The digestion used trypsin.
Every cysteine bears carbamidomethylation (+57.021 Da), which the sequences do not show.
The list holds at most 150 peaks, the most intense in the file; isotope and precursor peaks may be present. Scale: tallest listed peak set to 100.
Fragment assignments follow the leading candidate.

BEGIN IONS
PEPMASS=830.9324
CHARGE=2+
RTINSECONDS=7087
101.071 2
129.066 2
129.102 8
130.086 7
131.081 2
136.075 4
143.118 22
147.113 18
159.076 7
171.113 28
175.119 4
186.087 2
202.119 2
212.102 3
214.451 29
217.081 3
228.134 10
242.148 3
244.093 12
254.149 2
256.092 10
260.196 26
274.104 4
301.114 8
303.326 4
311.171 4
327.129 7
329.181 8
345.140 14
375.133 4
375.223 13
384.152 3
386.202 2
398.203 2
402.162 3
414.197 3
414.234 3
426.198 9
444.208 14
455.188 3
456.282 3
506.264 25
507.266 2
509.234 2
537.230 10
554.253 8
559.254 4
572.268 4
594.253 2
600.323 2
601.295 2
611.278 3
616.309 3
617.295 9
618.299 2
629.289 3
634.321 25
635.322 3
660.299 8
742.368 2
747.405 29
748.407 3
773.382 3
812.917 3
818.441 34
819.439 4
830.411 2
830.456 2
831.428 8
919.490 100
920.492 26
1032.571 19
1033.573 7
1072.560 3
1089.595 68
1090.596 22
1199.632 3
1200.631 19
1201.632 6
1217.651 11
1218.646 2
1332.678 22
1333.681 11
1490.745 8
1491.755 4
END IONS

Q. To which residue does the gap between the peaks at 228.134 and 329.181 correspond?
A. Difference 101.047, in line with threonine (T) (residue mass 101.048).

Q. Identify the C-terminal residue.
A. It is lysine (K).

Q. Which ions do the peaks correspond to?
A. y_1 +K = 147.113; y_2 +I = 260.196; y_3 +D = 375.223; y_4 +M = 506.264; y_5 +Q = 634.321; y_6 +L = 747.405; y_7 +A = 818.441; y_8 +T = 919.490; y_12 = 1332.678; y_14 +GT = 1490.745; b_2 +VA = 171.113; b_3 +G = 228.134; b_4 +T = 329.181; b_8 = 742.368; y_1-H2O = 129.102; y_1-NH3 = 130.086; y_5-H2O = 616.309; y_5-NH3 = 617.295; b_4-H2O = 311.171; a_2 = 143.118; int AG = 129.066; int GT-CO = 131.081; int GT = 159.076; int QG = 186.087; int LQ = 242.148; int QMD = 375.133; int QGVT = 386.202; int EQGV = 414.197; int TALQ = 414.234; Q immonium = 101.071; y_4 iso1 = 507.266; y_5-NH3 iso1 = 618.299; y_5 iso1 = 635.322; y_6 iso1 = 748.407; y_7 iso1 = 819.439; y_8 iso1 = 920.492; y_12 iso1 = 1333.681; y_14 iso1 = 1491.755

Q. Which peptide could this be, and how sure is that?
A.
#1 VAGTEQGVTALQMDIK | 0.99

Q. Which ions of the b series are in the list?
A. b2, b3, b4 and b8.

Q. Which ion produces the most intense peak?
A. The signal at m/z 919.490 is annotated y_8: the last 8 residues (TALQMDIK), charge 1+.

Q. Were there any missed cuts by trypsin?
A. None present.